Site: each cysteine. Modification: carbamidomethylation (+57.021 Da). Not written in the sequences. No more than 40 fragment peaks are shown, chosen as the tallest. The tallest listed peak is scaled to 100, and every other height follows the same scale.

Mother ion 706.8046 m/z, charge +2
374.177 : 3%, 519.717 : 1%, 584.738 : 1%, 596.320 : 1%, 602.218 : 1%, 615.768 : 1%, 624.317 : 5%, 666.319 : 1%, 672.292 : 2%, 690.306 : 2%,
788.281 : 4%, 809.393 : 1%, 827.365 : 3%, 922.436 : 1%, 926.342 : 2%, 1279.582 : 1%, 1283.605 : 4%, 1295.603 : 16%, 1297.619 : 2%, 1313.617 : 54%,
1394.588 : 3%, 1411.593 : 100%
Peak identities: 1411.593 -> prec, 624.317 -> b5, 788.281 -> y8, 827.365 -> y9-H3PO4, 374.177 -> b3, 690.306 -> y8-H3PO4, 602.218 -> y6, 596.320 -> a5, 519.717 -> y10^2
Ranking: {"LMELHGEGS(ph)SSGK via the M+1 peak": "fairly high, 90%"}
Chemical formula: C54H91N16O24PS | Theoretical neutral mass: 1410.5850 Da | Matched intensity: 57% | Bonds covered: 3 of 12 | Order not shown by the fragments: L1-E3, L4-H5, G6-E7, G8-K13

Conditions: Sampled organism(s): Homo sapiens. The sample: strain: HEK293T; material: cell lysate; extract: TiO2 phosphopeptide enrichment. The peptides come from proteins digested with trypsin.